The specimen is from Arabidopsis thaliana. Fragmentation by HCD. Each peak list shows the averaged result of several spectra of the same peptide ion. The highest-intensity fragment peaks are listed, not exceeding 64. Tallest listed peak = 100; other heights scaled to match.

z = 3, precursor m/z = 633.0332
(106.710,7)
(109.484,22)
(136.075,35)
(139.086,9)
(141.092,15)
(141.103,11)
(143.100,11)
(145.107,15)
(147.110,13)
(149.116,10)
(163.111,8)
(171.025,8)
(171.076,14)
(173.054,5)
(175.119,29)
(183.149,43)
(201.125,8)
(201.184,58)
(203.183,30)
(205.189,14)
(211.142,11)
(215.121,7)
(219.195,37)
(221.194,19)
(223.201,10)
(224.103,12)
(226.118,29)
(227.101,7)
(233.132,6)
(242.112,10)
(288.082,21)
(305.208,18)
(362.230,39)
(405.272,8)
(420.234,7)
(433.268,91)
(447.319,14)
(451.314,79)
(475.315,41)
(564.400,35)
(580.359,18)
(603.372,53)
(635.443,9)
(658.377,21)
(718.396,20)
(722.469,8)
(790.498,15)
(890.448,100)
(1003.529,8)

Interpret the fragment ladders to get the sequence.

Since the precursor at m/z 633.0332 has charge 3+, its neutral mass is 1896.078 Da.

y series, reading in from the C-terminus, initial value water plus a proton (19.018):
y1 451.314: +432.296 = K(+304.21)
y2 564.400: +113.086 = L/I
y3 635.443: +71.043 = A
y4 722.469: +87.026 = S
Gap between the last y ion and the whole peptide (MH+): 1174.62 = a gap of unknown composition

With a proton (1.007) as the starting point, the b ladder from the N-terminus reads:
b1 362.230: +361.223 = G with the terminal +304.21
b2 475.315: +113.085 = L/I
b3 603.372: +128.057 = Q
b4 718.396: +115.024 = possibly D
b6 890.448: +172.052 = a gap that may be D + G (this step gives no order)
b7 1003.529: +113.081 = L/I

The complement of y 722.469 lies 172.09 from b 1003.529: a gap that may be A + T (this step gives no order)

Partial sequence: [iTRAQ8plex]-GLQ<gap 115.024><gap 172.052>L<gap 172.09>SALK[iTRAQ8plex]. Each L may be isoleucine.

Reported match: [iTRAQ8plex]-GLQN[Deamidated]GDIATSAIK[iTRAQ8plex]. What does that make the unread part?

115.024: N[Deamidated], 115.027 by calculation
172.052: GD, 172.048 by calculation
172.09: AT, 172.085 by calculation
Calculated mass 1896.078 Da; observed 1896.078 Da.

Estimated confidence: almost certain
Peak identities: 890.448 = b6, 451.314 = y1, 603.372 = b3, 475.315 = b2, 362.230 = b1, 564.400 = y2, 288.082 = int. N[Deamidated]GD, 718.396 = b4, 305.208 = intact tag, 447.319 = a2, 635.443 = y3, 1003.529 = b7, 722.469 = y4